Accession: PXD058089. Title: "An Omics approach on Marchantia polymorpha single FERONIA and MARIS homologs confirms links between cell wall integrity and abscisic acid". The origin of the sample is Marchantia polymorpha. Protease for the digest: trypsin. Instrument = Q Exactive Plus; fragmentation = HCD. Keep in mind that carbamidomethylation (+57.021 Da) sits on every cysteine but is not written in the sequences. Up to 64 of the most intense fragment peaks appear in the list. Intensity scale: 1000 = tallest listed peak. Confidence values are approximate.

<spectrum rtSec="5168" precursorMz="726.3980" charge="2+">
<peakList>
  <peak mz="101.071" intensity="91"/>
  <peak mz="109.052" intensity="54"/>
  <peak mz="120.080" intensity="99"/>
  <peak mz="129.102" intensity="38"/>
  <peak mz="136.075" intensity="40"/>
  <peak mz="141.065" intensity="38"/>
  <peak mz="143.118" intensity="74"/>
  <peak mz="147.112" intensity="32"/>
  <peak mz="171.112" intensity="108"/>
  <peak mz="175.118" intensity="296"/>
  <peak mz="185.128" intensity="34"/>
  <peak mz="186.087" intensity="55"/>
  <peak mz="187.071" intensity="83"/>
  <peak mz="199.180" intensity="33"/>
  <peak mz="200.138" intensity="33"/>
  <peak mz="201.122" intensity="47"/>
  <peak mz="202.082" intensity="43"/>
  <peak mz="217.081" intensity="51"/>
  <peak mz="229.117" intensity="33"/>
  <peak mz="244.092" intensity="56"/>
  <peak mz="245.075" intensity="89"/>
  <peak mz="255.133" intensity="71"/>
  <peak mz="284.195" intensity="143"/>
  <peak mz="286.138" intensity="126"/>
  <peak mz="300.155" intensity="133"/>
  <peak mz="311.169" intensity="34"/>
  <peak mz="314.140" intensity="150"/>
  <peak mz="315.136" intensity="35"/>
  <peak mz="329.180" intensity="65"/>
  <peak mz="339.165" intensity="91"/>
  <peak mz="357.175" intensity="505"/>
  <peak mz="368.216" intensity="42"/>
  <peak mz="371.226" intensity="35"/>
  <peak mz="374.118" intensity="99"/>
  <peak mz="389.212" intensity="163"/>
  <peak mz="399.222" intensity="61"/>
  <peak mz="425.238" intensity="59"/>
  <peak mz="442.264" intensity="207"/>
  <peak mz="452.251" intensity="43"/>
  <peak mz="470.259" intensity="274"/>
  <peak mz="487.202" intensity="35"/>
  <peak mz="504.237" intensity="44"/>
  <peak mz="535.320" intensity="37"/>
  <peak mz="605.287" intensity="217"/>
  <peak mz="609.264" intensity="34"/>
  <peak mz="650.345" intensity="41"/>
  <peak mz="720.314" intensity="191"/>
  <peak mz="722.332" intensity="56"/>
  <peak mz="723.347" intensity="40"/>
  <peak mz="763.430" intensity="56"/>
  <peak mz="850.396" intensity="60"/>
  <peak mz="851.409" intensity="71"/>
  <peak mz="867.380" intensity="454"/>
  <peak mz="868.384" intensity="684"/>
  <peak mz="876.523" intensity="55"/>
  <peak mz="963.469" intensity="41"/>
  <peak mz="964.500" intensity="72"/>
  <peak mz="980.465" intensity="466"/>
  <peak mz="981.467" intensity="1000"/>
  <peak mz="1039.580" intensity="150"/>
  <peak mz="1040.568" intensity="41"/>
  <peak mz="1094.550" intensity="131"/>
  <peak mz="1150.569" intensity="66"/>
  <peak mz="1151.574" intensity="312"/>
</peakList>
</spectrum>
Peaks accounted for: 147.112 is y1 +K, 535.320 is y5, 650.345 is y6 +D, 763.430 is y7 +I, 876.523 is y8 +I, 1039.580 is y9 +Y, 186.087 is b2 +AN, 314.140 is b3 +Q, 129.102 is y1-H2O, 200.138 is y2-H2O, 201.122 is y2-NH3, 371.226 is y4-NH3, 101.071 is imm Q, 120.080 is imm F, 136.075 is imm Y
Best hit: ANQVYIIDFGLAK, highly likely
Elemental formula: C68H106N16O19 | Theoretical neutral mass: 1450.7820 Da | Explained intensity: 12% | Bonds covered: 8 of 12 | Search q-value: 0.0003 | Precursor neutral mass: 1450.781 Da | Residues the ladder does not order: A1-N2, F9-A12
Probable second peptide in the scan: ADLGIIFDTDVDR [z=2] - 175.118 is y1, 187.071 is b2, 300.155 is b3, 357.175 is b4, 389.212 is y3, 470.259 is b5, 504.237 is y4, 605.287 is y5, 720.314 is y6, 867.380 is y7, 980.465 is y8, 1150.569 is y10